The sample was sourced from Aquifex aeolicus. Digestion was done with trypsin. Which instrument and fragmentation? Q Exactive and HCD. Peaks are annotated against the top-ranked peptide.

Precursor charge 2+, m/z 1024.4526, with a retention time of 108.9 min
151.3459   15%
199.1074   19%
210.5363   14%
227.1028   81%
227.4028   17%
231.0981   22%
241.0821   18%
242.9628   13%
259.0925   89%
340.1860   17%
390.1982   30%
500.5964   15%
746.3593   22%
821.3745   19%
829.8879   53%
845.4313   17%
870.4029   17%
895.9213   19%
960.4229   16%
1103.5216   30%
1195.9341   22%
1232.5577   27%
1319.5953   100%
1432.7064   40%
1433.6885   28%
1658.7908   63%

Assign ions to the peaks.
390.1982 = y3 +NEK; 746.3593 = y6 +NEI; 845.4313 = y7 +V; 1103.5216 = y9 +EE; 1232.5577 = y10 +E; 1319.5953 = y11 +S; 1432.7064 = y12 +I; 1658.7908 = y14 +PE; 829.8879 = y14++; 259.0925 = b2 +EE; 821.3745 = y14-NH3++; 241.0821 = b2-H2O; 231.0981 = a2; 199.1074 = int(PE-CO); 227.1028 = int(PE); 340.1860 = int(PEI)

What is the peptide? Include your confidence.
{"EEMPEISEEEVNEINEK": "99%"}

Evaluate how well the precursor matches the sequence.
m/z (calc) = 1024.4542; error = -1.6 ppm.

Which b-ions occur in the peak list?
b2.

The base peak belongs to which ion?
The m/z 1319.5953 peak is y11, meaning the last 11 residues (SEEEVNEINEK), charge 1+.